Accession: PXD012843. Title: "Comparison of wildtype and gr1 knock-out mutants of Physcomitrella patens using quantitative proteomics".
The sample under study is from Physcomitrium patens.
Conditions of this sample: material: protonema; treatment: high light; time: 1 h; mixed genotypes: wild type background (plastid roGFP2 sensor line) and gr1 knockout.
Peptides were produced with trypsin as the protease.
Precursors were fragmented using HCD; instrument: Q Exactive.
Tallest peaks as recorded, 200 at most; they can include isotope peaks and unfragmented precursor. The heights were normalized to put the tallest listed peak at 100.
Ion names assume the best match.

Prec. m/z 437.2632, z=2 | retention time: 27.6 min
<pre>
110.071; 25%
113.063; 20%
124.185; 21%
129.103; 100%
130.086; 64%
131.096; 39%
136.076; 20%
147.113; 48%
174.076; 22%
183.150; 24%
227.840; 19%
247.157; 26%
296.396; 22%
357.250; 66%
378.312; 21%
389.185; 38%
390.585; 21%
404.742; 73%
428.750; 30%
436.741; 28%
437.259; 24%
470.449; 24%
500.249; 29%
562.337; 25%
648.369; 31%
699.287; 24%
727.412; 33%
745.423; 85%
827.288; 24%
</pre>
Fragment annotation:
147.113: y1 +K
357.250: y3 +PI
648.369: y5 +YQ
745.423: y6 +P
727.412: b6
129.103: y1-H2O
130.086: y1-NH3
500.249: b4-NH3
428.750: p-NH3^2+
437.259: p^2+
136.076: imm. Y
First choice: KPYQPIK (0.98)
Formula: C42H68N10O10
Monoisotopic mass: 872.5120 Da
Mass error: -0.2 ppm
Cleavages seen: 4 of 6
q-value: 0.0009
Organism: Physcomitrium patens
Observed mass: 872.512 Da
Residues the ladder does not order: Y3-Q4, P5-I6